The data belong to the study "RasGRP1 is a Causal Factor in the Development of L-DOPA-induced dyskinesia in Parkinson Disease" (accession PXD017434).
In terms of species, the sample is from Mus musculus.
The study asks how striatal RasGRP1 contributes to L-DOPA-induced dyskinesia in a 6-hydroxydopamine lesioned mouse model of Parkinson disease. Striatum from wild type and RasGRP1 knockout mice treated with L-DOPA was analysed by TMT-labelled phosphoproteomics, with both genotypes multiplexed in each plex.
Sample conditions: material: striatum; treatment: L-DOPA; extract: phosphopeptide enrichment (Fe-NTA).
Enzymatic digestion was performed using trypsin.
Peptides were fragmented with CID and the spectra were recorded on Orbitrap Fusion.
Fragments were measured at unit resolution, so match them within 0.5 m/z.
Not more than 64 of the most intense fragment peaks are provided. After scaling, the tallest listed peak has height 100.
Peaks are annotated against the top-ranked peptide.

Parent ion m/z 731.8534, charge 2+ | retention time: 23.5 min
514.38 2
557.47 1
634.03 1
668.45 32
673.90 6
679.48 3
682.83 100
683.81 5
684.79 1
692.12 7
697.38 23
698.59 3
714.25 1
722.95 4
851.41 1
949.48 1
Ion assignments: 514.38 y6, 668.45 y8, 949.48 b9, 697.38 b7-H3PO4, 851.41 b9-H3PO4, 682.83 precursor-H3PO4²⁺, 722.95 precursor-H2O²⁺
Hits:
1. [+229.1629]-AAGGAAS[+79.9663]PGPGGGAR: 0.60
Observed mass: 1461.692 Da